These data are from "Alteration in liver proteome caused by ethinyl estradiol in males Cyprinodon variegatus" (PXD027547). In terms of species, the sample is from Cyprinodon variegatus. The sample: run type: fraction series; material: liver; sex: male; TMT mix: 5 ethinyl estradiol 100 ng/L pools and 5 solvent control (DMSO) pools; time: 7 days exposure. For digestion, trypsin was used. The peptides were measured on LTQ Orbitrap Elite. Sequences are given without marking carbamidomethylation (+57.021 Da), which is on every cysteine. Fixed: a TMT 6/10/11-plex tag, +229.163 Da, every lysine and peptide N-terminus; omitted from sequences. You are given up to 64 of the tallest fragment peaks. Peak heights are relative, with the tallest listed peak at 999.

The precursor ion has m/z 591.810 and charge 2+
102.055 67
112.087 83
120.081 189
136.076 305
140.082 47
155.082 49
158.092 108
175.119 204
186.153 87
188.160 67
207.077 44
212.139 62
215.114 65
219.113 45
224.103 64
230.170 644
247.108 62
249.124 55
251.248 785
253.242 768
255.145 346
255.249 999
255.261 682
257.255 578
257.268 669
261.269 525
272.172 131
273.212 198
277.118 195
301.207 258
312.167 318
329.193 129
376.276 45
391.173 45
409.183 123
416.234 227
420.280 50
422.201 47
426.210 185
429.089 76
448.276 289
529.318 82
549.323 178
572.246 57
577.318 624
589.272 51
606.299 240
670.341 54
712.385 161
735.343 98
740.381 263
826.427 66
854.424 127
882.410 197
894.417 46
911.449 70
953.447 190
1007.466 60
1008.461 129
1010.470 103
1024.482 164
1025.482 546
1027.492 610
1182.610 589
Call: AFEYNGPR
Confidence in the match: 0.99
Elemental formula: C51[13C]4H80N13[15N]O15
Monoisotopic mass: 1181.6032 Da
Share of listed intensity explained: 43%
Cleavages seen: 7 of 7
From protein: Protein disulfide-isomerase A4 (A0A3Q2CL01)
Protein positions: 255-262
Measured neutral mass: 1181.605 Da
Fragment matches: cleaved tag (230.170), b3 (577.318), p (1182.610), y2-17 (255.145), y3-17 (312.167), imm Y (136.076), b2 (448.276), b4 (740.381), b1 (301.207), y5 (606.299), y1 (175.119), a1 (273.212), y7 (882.410), imm F (120.081), y4-17 (426.210), a3 (549.323), a4 (712.385), y2 (272.172), y3 (329.193), b5 (854.424), y1-17 (158.092), y6 (735.343), imm R-17 (112.087), b6 (911.449), imm E (102.055), a5 (826.427), y5-17 (589.272), a2 (420.280), b6-17 (894.417)